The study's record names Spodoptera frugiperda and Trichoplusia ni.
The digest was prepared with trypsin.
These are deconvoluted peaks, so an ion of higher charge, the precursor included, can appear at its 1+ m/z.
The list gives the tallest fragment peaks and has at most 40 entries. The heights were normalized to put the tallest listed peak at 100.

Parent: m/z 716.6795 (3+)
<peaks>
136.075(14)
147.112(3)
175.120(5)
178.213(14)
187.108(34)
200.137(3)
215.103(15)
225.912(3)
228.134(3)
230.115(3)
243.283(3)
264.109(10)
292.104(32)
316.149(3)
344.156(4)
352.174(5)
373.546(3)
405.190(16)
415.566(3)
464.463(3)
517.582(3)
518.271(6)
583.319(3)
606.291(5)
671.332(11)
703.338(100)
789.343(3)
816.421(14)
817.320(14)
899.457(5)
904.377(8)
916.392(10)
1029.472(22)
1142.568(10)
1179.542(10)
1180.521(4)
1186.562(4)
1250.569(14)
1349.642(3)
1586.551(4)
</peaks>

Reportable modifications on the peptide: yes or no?
Yes, oxidation on M13.

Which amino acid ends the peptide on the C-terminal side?
R, that is, arginine.

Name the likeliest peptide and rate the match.
DVTGANIQVASEM(ox)LPNSTER [99%]

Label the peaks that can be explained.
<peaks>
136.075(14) [unassigned]
147.112(3) [unassigned]
175.120(5) [y1]
178.213(14) [unassigned]
187.108(34) [a2]
200.137(3) [unassigned]
215.103(15) [b2]
225.912(3) [unassigned]
228.134(3) [int. NI]
230.115(3) [int. TGA]
243.283(3) [unassigned]
264.109(10) [unassigned]
292.104(32) [unassigned]
316.149(3) [b3]
344.156(4) [int. TGAN]
352.174(5) [y6(2+)]
373.546(3) [unassigned]
405.190(16) [unassigned]
415.566(3) [unassigned]
464.463(3) [unassigned]
517.582(3) [unassigned]
518.271(6) [unassigned]
583.319(3) [unassigned]
606.291(5) [y5]
671.332(11) [b7]
703.338(100) [y6]
789.343(3) [unassigned]
816.421(14) [y7]
817.320(14) [unassigned]
899.457(5) [y8-CH4SO]
904.377(8) [unassigned]
916.392(10) [unassigned]
1029.472(22) [unassigned]
1142.568(10) [unassigned]
1179.542(10) [y10]
1180.521(4) [unassigned]
1186.562(4) [unassigned]
1250.569(14) [y11]
1349.642(3) [y12]
1586.551(4) [unassigned]
</peaks>

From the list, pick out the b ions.
b2, b3 and b7.

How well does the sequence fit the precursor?
The calculated m/z equals 716.6794; accordingly, the error equals +0.1 ppm.

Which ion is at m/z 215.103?
The peak at m/z 215.103 belongs to b2, i.e. the first 2 residues (DV), charge 1+.